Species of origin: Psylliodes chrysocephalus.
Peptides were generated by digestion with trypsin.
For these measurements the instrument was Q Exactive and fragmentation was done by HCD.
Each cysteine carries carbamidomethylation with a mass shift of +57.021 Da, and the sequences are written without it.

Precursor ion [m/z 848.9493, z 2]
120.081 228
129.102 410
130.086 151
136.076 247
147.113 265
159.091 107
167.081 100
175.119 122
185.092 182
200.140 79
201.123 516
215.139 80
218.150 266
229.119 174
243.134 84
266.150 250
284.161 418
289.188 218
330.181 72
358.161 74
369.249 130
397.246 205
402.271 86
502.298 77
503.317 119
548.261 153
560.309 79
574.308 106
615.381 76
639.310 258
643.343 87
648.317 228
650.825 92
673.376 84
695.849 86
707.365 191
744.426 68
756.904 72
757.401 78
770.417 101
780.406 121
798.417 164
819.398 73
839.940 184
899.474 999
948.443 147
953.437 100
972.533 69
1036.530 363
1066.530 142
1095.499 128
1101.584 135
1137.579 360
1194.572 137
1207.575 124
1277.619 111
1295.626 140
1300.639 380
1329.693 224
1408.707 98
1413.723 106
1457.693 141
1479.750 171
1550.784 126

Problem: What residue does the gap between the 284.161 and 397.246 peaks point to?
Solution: The gap is 113.085, which matches leucine or isoleucine (L/I), residue mass 113.084.

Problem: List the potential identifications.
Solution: PSVIYTHPEVGWVGR - 90%

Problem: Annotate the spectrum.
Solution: 899.474 y(8), 201.123 EV-CO internal, 284.161 b(3), 1300.639 y(11), 1036.530 y(9), 1137.579 y(10), 266.150 b(3)-H2O, 136.076 imm. Y, 397.246 b(4), 707.365 y(12)(2+), 839.940 precursor-H2O(2+), 185.092 b(2), 229.119 EV internal, 798.417 b(7), 369.249 a(4), 175.119 y(1), 780.406 b(7)-H2O, 159.091 imm. W, 574.308 y(5), 1413.723 y(12), 770.417 a(7), 167.081 b(2)-H2O, 650.825 y(11)(2+), 643.343 b(6)-H2O, 673.376 y(6), 560.309 b(5), 757.401 y(13)(2+) isotope, 756.904 y(13)(2+)

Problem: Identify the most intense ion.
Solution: m/z 899.474 is assigned as y(8), that is, the last 8 residues (PEVGWVGR), charge 1+.